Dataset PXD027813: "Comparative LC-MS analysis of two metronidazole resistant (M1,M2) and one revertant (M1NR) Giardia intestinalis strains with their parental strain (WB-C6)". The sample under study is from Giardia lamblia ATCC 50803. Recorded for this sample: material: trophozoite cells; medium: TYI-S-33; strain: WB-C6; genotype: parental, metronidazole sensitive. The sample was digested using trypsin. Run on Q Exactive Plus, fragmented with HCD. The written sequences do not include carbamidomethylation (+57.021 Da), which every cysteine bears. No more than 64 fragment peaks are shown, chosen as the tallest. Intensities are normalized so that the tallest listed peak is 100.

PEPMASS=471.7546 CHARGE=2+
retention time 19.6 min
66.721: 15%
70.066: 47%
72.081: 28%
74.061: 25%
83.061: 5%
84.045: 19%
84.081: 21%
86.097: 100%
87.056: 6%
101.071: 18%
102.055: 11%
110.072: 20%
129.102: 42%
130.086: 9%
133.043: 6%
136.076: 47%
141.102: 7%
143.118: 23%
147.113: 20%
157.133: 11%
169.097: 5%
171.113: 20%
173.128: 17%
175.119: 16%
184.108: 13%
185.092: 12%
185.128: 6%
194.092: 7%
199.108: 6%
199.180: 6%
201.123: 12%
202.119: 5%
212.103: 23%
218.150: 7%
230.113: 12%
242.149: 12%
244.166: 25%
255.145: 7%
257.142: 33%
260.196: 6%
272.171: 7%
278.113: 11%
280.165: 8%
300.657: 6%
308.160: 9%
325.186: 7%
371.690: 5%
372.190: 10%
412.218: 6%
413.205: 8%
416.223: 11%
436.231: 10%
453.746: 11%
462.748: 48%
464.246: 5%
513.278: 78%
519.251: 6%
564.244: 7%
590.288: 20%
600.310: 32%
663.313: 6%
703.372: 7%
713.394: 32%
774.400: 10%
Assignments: P immonium = 70.066; T immonium = 74.061; Q-NH3 immonium = 84.045; L/I immonium = 86.097; a1+ = 101.071; internal-LS-CO = 173.128; y1+ = 175.119; internal-SP = 185.092; internal-LS = 201.123; a2+ = 202.119; b2-H2O+ = 212.103; b2+ = 230.113; y2-NH3+ = 255.145; y5++ = 257.142; y2+ = 272.171; y6++ = 300.657; b3-H2O+ = 325.186; b4-H2O+ = 412.218; b4-NH3+ = 413.205; y4+ = 416.223; precursor-H2O++ = 462.748; y5+ = 513.278; y6+ = 600.310; y7+ = 713.394
Match: QTLSPGSPR
Estimated confidence: confident, 99%
Elemental formula: C39H67N13O14; Calculated monoisotopic mass: 941.4930 Da; Explained intensity: 53%; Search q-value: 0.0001; From protein: Vacuolar ATP synthase subunit H (GL50803_0014961, A8BHG1); Organism: Giardia intestinalis; Measured neutral mass: 941.495 Da; Residues whose order the peaks leave open: Q1-T2, G6-S7